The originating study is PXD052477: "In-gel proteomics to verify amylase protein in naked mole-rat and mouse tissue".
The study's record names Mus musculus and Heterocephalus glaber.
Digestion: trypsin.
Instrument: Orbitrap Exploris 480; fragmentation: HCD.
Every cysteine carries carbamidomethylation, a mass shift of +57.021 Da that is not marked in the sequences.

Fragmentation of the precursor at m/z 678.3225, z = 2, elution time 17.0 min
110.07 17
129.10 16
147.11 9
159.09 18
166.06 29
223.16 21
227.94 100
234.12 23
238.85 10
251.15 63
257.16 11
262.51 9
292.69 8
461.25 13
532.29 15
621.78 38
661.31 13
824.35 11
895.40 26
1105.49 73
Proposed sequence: LHGSGDQEAWQK
Certainty: 90%
Monoisotopic mass: 1354.6266 Da; Precursor mass error: +2.9 ppm; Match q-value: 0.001; Protein match: Cytosol aminopeptidase (LAP3, G5APR2); Protein positions: 177-188; Organism: Heterocephalus glaber; Measured neutral mass: 1354.630 Da; Order not shown by the fragments: G3-E8, W10-Q11
Peaks accounted for: 110.07 = imm. H | 129.10 = y(1)-H2O | 147.11 = y(1) | 159.09 = imm. W | 223.16 = a(2) | 251.15 = b(2) | 257.16 = y(2)-H2O | 461.25 = y(3) | 532.29 = y(4) | 621.78 = y(11)++ | 824.35 = b(8) | 895.40 = b(9) | 1105.49 = y(10)